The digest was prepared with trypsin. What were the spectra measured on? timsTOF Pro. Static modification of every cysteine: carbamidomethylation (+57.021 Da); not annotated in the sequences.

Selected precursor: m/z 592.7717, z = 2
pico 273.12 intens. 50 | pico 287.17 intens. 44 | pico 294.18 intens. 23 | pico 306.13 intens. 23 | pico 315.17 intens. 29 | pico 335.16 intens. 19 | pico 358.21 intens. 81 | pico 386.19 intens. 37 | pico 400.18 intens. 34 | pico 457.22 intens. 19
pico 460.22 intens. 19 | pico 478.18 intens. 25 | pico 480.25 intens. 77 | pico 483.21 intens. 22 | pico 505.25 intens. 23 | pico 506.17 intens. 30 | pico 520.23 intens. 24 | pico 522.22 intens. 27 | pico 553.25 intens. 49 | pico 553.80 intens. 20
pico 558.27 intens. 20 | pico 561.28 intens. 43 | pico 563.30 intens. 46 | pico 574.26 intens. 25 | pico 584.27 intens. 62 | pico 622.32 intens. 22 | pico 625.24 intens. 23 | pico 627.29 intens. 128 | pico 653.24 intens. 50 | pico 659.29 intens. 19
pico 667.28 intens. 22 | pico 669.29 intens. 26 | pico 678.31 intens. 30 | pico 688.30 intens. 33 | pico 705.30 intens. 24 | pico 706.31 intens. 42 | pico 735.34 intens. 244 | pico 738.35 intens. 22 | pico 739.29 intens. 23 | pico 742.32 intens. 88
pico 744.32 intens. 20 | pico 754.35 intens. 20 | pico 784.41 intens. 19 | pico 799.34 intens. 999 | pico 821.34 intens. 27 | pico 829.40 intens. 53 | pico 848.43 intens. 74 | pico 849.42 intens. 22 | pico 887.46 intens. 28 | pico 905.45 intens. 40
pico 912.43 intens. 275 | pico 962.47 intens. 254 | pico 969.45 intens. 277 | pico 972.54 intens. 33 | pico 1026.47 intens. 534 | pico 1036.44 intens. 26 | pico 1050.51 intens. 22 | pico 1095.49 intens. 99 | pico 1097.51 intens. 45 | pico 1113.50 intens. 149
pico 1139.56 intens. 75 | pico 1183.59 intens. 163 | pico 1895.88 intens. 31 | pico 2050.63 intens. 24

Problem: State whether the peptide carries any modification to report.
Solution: Yes, as follows: oxidation on M8.

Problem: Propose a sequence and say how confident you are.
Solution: ASGGLGDM[Oxidation]WFK
Chance of being right: 99%

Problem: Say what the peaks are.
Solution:
273.12 → b4+
294.18 → y2+
400.18 → y6++
480.25 → y3+
506.17 → internal GDM[Oxidation]W
563.30 → y4-CH4SO+
584.27 → precursor-NH3++
627.29 → y4+
705.30 → b8+
735.34 → y6-CH4SO+
742.32 → y5+
799.34 → y6+
848.43 → y7-CH4SO+
905.45 → y8-CH4SO+
912.43 → y7+
962.47 → y9-CH4SO+
969.45 → y8+
1026.47 → y9+
1095.49 → y10-H2O+
1113.50 → y10+

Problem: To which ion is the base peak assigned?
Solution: m/z 799.34 is due to y6+, that is, the last 6 residues (GDMWFK), charge 1+.

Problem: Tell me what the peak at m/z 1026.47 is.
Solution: m/z 1026.47 is y9+: the last 9 residues (GGLGDMWFK), charge 1+.